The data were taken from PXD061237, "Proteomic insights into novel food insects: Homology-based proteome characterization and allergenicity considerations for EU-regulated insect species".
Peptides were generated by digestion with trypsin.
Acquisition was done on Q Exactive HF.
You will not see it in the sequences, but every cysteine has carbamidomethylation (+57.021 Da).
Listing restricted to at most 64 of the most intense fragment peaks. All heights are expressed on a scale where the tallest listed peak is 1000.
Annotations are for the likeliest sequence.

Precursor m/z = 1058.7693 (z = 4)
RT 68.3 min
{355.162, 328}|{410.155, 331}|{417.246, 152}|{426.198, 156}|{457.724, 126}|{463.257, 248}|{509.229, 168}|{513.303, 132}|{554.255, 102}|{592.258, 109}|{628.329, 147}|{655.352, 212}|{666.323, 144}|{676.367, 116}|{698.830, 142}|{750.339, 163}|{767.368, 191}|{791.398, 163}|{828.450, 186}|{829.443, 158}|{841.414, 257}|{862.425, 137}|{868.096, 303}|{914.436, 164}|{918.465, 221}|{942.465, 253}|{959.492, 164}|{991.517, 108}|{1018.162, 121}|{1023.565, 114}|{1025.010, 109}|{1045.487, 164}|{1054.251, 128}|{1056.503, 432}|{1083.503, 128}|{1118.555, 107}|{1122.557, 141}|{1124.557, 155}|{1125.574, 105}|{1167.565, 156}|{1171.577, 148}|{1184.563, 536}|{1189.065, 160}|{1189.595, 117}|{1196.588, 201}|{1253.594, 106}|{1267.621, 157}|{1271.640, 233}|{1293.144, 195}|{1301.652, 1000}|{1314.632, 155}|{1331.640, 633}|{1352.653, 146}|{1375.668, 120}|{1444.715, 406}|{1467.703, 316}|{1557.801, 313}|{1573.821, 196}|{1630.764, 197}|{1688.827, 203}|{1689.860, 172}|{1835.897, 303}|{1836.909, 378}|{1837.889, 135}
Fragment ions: {"417.246": "y3", "655.352": "y5", "841.414": "y7", "942.465": "y8", "1056.503": "y9", "1184.563": "y10", "1331.640": "y11", "666.323": "y11 2+", "1444.715": "y12", "1557.801": "y13", "1688.827": "y14", "1835.897": "y15", "918.465": "y15 2+", "1025.010": "y17 2+", "1124.557": "y19 2+", "1189.065": "y20 2+", "1301.652": "y22 2+", "868.096": "y22 3+", "410.155": "b3", "509.229": "b4", "1083.503": "b9", "1196.588": "b10", "1267.621": "b11", "698.830": "b12 2+", "1467.703": "b13", "1630.764": "b14", "767.368": "y6-NH3", "959.492": "y16-NH3 2+", "1293.144": "y22-NH3 2+", "1837.889": "b16-H2O", "1054.251": "precursor-H2O 4+", "355.162": "internal PQE", "426.198": "internal PQEA", "554.255": "internal PQEAQ", "1836.909": "y15 isotope"}
Candidates, best first: {"FMMVMSLDKLAEAYPQEAQNVFMLLFQNTGETHEIR": "99%"}
Modified residues: none
Calculated monoisotopic mass: 4231.0251 Da
Mass error: +5.4 ppm
Matched intensity: 68%
Bonds covered: 22 of 35
Protein match: Vitellogenin A (VgA, A0A1L5LBJ0)
Protein positions: 161-196